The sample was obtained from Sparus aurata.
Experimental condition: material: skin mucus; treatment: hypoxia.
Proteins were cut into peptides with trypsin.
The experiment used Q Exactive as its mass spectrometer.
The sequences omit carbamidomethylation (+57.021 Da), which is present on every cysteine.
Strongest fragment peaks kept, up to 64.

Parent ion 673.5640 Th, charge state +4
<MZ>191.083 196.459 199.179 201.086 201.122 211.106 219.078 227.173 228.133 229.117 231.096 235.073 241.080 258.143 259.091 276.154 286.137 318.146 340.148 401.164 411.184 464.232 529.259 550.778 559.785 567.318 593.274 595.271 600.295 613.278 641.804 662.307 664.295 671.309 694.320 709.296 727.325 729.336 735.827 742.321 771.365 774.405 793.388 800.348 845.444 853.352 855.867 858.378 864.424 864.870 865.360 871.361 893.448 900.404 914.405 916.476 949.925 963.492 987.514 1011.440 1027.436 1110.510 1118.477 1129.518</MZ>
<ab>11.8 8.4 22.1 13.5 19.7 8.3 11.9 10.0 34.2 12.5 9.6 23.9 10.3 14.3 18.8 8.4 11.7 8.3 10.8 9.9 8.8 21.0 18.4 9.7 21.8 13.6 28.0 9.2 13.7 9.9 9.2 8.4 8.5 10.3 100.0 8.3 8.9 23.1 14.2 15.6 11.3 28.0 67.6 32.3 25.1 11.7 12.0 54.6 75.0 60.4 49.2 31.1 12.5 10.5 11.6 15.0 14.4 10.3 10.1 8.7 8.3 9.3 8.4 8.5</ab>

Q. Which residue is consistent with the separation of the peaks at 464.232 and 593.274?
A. A residue mass of 129.043, that of glutamate (E), matches the observed gap of 129.042.

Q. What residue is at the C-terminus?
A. Lysine, K.

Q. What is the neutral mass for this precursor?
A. 2690.227 Da, where the mass equals 4 times (m/z − 1.00728).

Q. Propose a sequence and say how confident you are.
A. KAEAEAEEPKEEEEEVAVTESTEK (high)

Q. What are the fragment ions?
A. 201.086 internal AE | 201.122 internal VT | 211.106 internal EV-H2O | 229.117 internal EV | 231.096 internal TE | 241.080 internal EE-H2O | 258.143 y2-H2O | 259.091 internal EE | 276.154 y2 | 401.164 internal AEAE | 464.232 y4 | 529.259 b5 | 593.274 y5 | 600.295 b6 | 613.278 internal PKEEE | 662.307 b12-H2O(2+) | 671.309 b12(2+) | 694.320 y6 | 729.336 b7 | 735.827 b13(2+) | 742.321 internal PKEEEE | 793.388 y7 | 800.348 b14(2+) | 855.867 b15-H2O(2+) | 858.378 b8 | 864.424 y8 | 864.870 b15(2+) | 914.405 b16(2+) | 949.925 b17(2+) | 963.492 y9

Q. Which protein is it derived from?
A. Nucleolar protein 58 (NOP58, A0A671Z2C6), residues 532 to 555.